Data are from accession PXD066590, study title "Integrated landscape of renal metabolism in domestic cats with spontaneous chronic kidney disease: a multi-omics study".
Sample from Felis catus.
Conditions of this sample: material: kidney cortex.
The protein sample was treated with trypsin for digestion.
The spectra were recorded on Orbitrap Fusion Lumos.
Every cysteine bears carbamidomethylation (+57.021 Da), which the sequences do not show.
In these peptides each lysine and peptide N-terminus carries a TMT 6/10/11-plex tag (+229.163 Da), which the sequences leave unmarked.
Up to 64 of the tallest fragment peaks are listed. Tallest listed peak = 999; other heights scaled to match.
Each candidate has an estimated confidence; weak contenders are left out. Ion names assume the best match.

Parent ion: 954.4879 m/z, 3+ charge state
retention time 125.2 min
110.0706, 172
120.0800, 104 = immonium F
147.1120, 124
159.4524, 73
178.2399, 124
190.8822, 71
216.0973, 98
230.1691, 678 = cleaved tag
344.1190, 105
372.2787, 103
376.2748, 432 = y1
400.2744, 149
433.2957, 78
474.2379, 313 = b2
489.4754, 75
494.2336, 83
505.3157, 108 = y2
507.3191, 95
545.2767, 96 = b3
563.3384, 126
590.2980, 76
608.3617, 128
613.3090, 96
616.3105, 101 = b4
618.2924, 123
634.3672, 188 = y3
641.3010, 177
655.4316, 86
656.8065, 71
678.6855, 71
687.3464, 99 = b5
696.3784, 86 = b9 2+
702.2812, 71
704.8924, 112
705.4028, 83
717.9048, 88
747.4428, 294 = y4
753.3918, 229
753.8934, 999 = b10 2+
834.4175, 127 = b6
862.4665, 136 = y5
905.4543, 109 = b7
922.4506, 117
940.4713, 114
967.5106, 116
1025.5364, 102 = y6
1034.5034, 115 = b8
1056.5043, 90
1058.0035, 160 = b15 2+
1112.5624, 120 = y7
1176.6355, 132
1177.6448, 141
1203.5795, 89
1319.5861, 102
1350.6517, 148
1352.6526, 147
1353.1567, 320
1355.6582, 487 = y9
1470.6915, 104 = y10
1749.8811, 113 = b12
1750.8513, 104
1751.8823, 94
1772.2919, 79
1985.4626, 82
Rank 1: EDAAAFAEKN(deam)GWSYDIEEK
Certainty: 0.99
PTMs: deamidation on N10
Chemical formula: C120[13C]12H196N25[15N]3O42
Monoisotopic mass: 2860.4376 Da
Explained intensity: 52%
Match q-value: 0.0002
Protein match: NADH dehydrogenase [ubiquinone] iron-sulfur protein 4, mitochondrial (NDUFS4, A0ABI7XRE6)
Order taken from the database: E1-D2, G11-W12